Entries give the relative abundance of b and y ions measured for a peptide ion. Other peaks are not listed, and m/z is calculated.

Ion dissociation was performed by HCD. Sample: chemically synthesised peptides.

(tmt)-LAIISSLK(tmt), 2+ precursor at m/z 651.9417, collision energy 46
343.254, 62 (b1) | 376.276, 32 (y1) | 414.291, 100 (b2) | 489.360, 12 (y2) |
527.375, 52 (b3) | 576.392, 13 (y3) | 640.460, 15 (b4) | 663.424, 25 (y4) |
727.492, 10 (b5) | 776.508, 12 (y5) | 814.524, 3 (b6) | 889.592, 4 (y6) |
960.629, 5 (y7)

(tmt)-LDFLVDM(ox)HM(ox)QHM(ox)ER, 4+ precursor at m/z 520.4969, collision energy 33
175.119, 6 (y1) | 304.162, 4 (y2) | 343.254, 4 (b1) | 383.153, 2 (y8³⁺) |
421.495, 3 (y9³⁺) | 432.179, 2 (y6²⁺) | 451.197, 4 (y3) | 454.518, 4 (y10³⁺) |
458.281, 67 (b2) | 492.213, 1 (y11³⁺) | 500.708, 10 (y7²⁺) | 574.226, 7 (y8²⁺) |
588.256, 4 (y4) | 605.350, 100 (b3) | 631.739, 16 (y9²⁺) | 681.273, 10 (y10²⁺) |
716.314, 4 (y5) | 718.434, 39 (b4) | 737.815, 1 (y11²⁺) | 817.502, 1 (b5) |
863.350, 2 (y6) | 932.529, 2 (b6)

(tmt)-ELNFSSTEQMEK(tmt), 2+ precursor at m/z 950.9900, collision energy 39
359.213, 100 (b1) | 376.276, 63 (y1) | 472.297, 39 (b2) | 505.318, 31 (y2) |
586.340, 62 (b3) | 636.359, 26 (y3) | 733.408, 29 (b4) | 764.417, 21 (y4) |
820.440, 21 (b5) | 893.460, 12 (y5) | 907.472, 14 (b6) | 994.508, 11 (y6) |
1008.520, 9 (b7) | 1081.540, 15 (y7) | 1137.562, 15 (b8) | 1168.572, 19 (y8) |
1265.621, 15 (b9) | 1315.640, 10 (y9) | 1396.662, 5 (b10) | 1429.683, 10 (y10) |
1525.704, 7 (b11) | 1542.767, 7 (y11)

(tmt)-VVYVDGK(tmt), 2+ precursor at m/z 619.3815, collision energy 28
329.239, 58 (b1) | 428.307, 45 (b2) | 433.297, 100 (y2) | 548.324, 23 (y3) |
591.370, 19 (b3) | 647.393, 23 (y4) | 690.439, 17 (b4) | 805.466, 67 (b5) |
810.456, 38 (y5) | 909.524, 37 (y6)

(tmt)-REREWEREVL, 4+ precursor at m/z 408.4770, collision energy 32
132.102, 94 (y1) | 193.639, 9 (b1²⁺) | 224.477, 25 (b3³⁺) | 231.170, 9 (y2) |
258.161, 97 (b2²⁺) | 267.491, 47 (b4³⁺) | 323.182, 34 (y5²⁺) | 329.517, 6 (b5³⁺) |
336.211, 19 (b3²⁺) | 372.531, 28 (b6³⁺) | 372.865, 19 (y8³⁺) | 386.271, 3 (b1) |
400.732, 19 (b4²⁺) | 424.565, 47 (b7³⁺) | 467.579, 100 (b8³⁺) | 493.772, 3 (b5²⁺) |
500.602, 25 (b9³⁺) | 516.314, 19 (y4) | 558.293, 25 (b6²⁺) | 558.793, 19 (y8²⁺) |
623.315, 12 (y9²⁺) | 645.357, 9 (y5) | 831.436, 19 (y6) | 960.479, 3 (y7)

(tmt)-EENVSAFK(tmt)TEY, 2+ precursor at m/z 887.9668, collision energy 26
359.213, 22 (b1) | 488.255, 25 (b2) | 602.298, 23 (b3) | 682.385, 54 (b8²⁺) |
701.367, 27 (b4) | 732.909, 34 (b9²⁺) | 769.429, 15 (y4) | 788.399, 18 (b5) |
797.430, 100 (b10²⁺) | 859.436, 15 (b6) | 916.498, 13 (y5) | 987.535, 10 (y6) |
1006.504, 10 (b7) | 1074.567, 26 (y7) | 1173.635, 7 (y8) | 1287.678, 12 (y9) |
1416.721, 10 (y10)

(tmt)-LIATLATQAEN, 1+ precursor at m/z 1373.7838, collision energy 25
456.338, 31 (b2) | 461.199, 2 (y4) | 527.375, 30 (b3) | 562.247, 2 (y5) |
628.423, 36 (b4) | 741.507, 71 (b5) | 812.544, 100 (b6) | 913.592, 64 (b7) |
918.453, 3 (y9) | 1031.537, 5 (y10) | 1041.651, 64 (b8) | 1112.688, 64 (b9) |
1241.730, 66 (b10)

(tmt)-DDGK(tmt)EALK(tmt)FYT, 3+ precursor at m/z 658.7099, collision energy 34
120.066, 2 (y1) | 345.197, 48 (b1) | 437.755, 14 (b4²⁺) | 460.224, 100 (b2) |
502.277, 44 (b5²⁺) | 517.246, 4 (b3) | 537.795, 32 (b6²⁺) | 594.337, 27 (b7²⁺) |
729.442, 2 (y8²⁺) | 757.953, 48 (y9²⁺) | 772.966, 5 (b8²⁺) | 787.455, 13 (y4) |
815.466, 18 (y10²⁺) | 874.503, 2 (b4) | 971.576, 10 (y6) | 1003.546, 4 (b5) |
1074.583, 4 (b6) | 1100.619, 4 (y7) | 1187.667, 3 (b7)

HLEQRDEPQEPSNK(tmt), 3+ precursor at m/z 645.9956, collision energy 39
251.150, 49 (b2) | 337.705, 21 (y4²⁺) | 376.276, 22 (y1) | 390.193, 10 (b6²⁺) |
454.715, 20 (b7²⁺) | 490.319, 22 (y2) | 503.241, 7 (b8²⁺) | 567.270, 25 (b9²⁺) |
577.351, 37 (y3) | 631.792, 18 (b10²⁺) | 636.817, 8 (y9²⁺) | 674.403, 100 (y4) |
778.897, 16 (y11²⁺) | 779.379, 16 (b6) | 803.446, 13 (y5) | 843.418, 42 (y12²⁺) |
899.960, 31 (y13²⁺) | 908.422, 12 (b7) | 1262.576, 8 (b10)

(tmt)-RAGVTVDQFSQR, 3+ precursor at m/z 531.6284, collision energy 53
175.119, 100 (y1) | 193.639, 29 (b1²⁺) | 229.158, 5 (b2²⁺) | 257.669, 28 (b3²⁺) |
303.178, 15 (y2) | 307.203, 7 (b4²⁺) | 357.727, 24 (b5²⁺) | 386.271, 15 (b1) |
390.210, 35 (y3) | 407.261, 10 (b6²⁺) | 457.308, 6 (b2) | 464.774, 83 (b7²⁺) |
514.330, 21 (b3) | 528.804, 5 (b8²⁺) | 537.278, 23 (y4) | 613.398, 10 (b4) |
665.337, 25 (y5) | 714.446, 8 (b5) | 780.363, 11 (y6) | 813.514, 2 (b6) |
879.432, 4 (y7) | 928.541, 16 (b7)

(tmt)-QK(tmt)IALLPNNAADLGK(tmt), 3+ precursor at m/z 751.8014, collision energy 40
358.247, 12 (b2²⁺) | 376.276, 13 (y1) | 414.789, 26 (b3²⁺) | 433.297, 37 (y2) |
450.308, 100 (b4²⁺) | 506.850, 78 (b5²⁺) | 546.381, 40 (y3) | 563.392, 33 (b6²⁺) |
661.408, 25 (y4) | 668.939, 5 (b8²⁺) | 715.487, 13 (b2) | 725.961, 4 (b9²⁺) |
732.445, 24 (y5) | 761.479, 2 (b10²⁺) | 803.482, 10 (y6) | 828.571, 15 (b3) |
899.608, 31 (b4) | 917.525, 7 (y7) | 1012.692, 29 (b5) | 1031.568, 5 (y8) |
1125.776, 15 (b6) | 1128.621, 15 (y9) | 1241.705, 1 (y10)